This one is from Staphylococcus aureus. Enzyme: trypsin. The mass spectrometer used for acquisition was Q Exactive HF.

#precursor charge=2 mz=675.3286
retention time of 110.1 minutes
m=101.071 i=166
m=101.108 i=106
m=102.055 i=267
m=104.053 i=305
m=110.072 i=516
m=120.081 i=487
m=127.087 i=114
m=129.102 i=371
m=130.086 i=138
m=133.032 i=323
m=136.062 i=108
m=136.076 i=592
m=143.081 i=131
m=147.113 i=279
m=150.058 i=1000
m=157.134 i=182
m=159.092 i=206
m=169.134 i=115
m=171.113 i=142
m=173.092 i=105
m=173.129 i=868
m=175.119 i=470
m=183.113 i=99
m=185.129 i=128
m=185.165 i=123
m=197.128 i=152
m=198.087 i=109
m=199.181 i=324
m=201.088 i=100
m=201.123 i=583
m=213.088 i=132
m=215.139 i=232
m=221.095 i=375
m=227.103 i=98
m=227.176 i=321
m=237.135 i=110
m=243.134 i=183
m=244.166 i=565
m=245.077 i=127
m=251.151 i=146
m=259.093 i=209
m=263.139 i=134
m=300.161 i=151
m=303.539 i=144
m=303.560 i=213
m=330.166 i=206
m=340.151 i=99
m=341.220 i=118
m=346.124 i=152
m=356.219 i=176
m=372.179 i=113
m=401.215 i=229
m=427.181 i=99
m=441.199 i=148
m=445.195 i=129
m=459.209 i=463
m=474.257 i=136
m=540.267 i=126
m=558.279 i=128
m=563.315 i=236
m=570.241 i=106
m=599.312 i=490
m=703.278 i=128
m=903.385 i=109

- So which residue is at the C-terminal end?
  Methionine, symbol M.

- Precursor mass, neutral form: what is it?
  1348.643 Da = 2 × (m/z − 1.00728).

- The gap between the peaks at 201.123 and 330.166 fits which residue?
  The difference is 129.043, which corresponds to glutamate (E), residue mass 129.043.

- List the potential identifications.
  1. SIEEVTDEILAM	confident, 99%

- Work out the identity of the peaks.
  150.058: y1, 221.095: y2, 201.123: b2, 330.166: b3, 459.209: b4, 558.279: b5, 183.113: b2-H2O, 441.199: b4-H2O, 540.267: b5-H2O, 173.129: a2, 346.124: internal-TDE, 356.219: internal-EIL, 372.179: internal-IEE, 445.195: internal-EVTD, 102.055: imm(E), 104.053: imm(M)

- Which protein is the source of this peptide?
  Cytidylate kinase (cmk, P63805), residues 203 to 214.

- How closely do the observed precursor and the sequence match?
  The computed m/z is 675.3289; the error is therefore -0.4 ppm.